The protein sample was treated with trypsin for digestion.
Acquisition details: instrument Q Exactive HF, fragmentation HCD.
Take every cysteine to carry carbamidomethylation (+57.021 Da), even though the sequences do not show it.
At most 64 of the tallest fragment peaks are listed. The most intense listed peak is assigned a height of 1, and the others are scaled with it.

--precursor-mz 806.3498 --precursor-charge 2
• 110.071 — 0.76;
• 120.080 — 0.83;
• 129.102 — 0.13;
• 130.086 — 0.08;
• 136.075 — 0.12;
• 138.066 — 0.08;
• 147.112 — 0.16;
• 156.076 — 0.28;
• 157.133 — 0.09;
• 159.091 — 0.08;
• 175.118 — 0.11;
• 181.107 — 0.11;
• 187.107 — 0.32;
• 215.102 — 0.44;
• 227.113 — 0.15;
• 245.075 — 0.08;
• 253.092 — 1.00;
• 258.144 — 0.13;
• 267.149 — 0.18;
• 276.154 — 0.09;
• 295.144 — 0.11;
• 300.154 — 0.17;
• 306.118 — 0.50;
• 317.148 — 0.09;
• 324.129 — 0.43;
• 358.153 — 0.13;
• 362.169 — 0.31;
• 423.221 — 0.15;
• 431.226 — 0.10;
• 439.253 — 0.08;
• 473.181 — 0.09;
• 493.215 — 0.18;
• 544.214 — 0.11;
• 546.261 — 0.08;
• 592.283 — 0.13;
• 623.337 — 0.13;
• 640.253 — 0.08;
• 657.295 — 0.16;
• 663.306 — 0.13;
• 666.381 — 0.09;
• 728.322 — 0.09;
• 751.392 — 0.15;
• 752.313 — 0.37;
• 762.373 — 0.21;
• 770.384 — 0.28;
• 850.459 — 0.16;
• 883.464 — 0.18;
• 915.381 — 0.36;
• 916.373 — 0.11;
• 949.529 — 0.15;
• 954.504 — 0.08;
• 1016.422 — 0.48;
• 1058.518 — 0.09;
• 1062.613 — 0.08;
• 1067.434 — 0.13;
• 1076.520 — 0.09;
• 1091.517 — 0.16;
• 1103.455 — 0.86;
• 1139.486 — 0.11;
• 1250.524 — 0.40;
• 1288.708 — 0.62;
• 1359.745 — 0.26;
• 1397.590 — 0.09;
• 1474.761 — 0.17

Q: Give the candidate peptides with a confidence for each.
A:
1. DVFFSTYCVCSAR - 0.99

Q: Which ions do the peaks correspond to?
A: 120.080 [Imm-F], 136.075 [Imm-Y], 175.118 [y(1)], 187.107 [a(2)], 215.102 [b(2)], 362.169 [b(3)], 493.215 [y(4)], 592.283 [y(5)], 752.313 [y(6)], 915.381 [y(7)], 1016.422 [y(8)], 1103.455 [y(9)], 1250.524 [y(10)], 1397.590 [y(11)]

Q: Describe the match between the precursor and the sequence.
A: The m/z should be 806.3502 in theory, so the error is -0.4 ppm.